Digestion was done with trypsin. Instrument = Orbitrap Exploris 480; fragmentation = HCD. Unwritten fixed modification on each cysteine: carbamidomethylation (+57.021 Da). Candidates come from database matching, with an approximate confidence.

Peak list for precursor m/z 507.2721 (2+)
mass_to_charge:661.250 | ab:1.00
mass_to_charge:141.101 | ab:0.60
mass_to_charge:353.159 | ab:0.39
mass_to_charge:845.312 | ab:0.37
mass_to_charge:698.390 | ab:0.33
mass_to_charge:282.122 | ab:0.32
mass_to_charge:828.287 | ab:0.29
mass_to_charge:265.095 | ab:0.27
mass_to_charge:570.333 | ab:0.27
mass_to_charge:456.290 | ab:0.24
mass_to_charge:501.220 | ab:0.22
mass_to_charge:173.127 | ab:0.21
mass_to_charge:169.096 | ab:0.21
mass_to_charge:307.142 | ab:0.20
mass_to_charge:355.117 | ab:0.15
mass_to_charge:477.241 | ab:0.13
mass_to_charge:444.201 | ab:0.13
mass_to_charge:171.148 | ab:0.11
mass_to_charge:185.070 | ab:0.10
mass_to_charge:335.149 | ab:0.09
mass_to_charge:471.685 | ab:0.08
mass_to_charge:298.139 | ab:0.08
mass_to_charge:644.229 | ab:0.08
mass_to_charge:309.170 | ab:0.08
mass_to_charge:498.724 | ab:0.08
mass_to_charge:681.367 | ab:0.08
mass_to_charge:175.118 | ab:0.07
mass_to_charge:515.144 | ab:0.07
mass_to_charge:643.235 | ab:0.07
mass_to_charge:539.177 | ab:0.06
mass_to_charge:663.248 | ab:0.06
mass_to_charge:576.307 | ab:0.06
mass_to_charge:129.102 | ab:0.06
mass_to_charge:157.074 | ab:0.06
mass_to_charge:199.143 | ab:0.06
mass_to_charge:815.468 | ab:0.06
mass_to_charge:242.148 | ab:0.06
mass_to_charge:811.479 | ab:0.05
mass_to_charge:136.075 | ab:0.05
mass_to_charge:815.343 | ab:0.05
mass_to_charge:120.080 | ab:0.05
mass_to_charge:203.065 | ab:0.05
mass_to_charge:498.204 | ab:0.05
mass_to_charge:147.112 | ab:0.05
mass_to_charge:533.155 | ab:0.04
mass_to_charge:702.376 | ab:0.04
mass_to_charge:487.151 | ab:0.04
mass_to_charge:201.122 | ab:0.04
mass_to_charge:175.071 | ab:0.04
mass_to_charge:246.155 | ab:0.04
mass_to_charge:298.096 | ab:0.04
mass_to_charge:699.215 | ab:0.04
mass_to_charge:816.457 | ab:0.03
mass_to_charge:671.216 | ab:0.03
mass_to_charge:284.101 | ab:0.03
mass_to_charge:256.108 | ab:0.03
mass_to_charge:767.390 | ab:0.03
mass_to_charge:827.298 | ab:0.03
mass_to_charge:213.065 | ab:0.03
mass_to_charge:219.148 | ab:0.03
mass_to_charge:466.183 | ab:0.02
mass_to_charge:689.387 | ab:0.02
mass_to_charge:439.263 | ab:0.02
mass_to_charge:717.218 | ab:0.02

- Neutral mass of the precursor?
  By the relation M = (m/z − 1.00728) × 2, M is 1012.530 Da.

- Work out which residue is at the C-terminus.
  Residue: arginine (R).

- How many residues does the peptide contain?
  A total of 9 residues.

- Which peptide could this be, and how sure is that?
  1) DSIQNPLAR 0.99

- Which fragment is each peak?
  [(175.071, "a2"), (175.118, "y1"), (203.065, "b2"), (246.155, "y2"), (298.139, "b3-H2O"), (439.263, "y4-NH3"), (456.290, "y4"), (570.333, "y5"), (681.367, "y6-NH3"), (698.390, "y6"), (811.479, "y7")]

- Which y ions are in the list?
  y1, y2, y4, y5, y6 and y7.

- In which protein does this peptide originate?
  Thioredoxin domain-containing protein (txdc-12.1, Q9NA78), residues 23 to 31.